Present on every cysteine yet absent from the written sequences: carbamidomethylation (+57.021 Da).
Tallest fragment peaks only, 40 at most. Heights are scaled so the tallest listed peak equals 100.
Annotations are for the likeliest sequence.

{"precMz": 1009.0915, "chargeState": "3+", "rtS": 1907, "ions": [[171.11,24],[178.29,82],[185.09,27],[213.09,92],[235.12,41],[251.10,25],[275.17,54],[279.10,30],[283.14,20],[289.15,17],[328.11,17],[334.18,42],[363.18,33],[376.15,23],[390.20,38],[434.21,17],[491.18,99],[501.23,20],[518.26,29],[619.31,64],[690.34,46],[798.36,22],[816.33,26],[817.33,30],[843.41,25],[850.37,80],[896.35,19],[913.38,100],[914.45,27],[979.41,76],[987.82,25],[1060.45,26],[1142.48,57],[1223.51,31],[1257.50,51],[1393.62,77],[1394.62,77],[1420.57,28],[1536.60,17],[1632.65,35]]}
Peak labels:
275.17: y3 +GAK
390.20: y4 +D
518.26: y5 +Q
619.31: y6 +T
690.34: y7 +A
850.37: y8 +C
979.41: y9 +E
1142.48: y10 +Y
1257.50: y11 +D
1420.57: y12 +Y
1632.65: y14 +PD
171.11: b2 +AV
334.18: b3 +Y
843.41: b7
914.45: b8 +A
1393.62: b12
501.23: y5-NH3
185.09: internal DP-CO
213.09: internal DP
235.12: internal PH
251.10: internal YD-CO
279.10: internal YD
328.11: internal DPD
363.18: internal PHQ
376.15: internal YDP
434.21: internal PHQA
491.18: internal YDPD
1394.62: b12 isotope
Leading candidate: AVYFPHQASNYDPDYDYECATQDGAK - near certain, 99%
Mods: only the fixed ones
Formula: C133H181N33O47S
Theoretical neutral mass: 3024.2508 Da
Error: +0.6 ppm
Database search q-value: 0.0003
Species: Escherichia coli
Neutral mass: 3024.253 Da

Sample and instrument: The biological source of the sample is Escherichia coli. Sample conditions: run type: fraction series; strain: K12; material: affinity pull-down eluate from cell lysate; genotype: SPA-tagged nusG; treatment: anti-FLAG pull-down, bait NusG; extract: sulfo-SDA crosslinked tryptic peptides, peptide size exclusion fraction; fraction: SEC fraction 07. The protease here was trypsin. Data acquired on Orbitrap Fusion Lumos.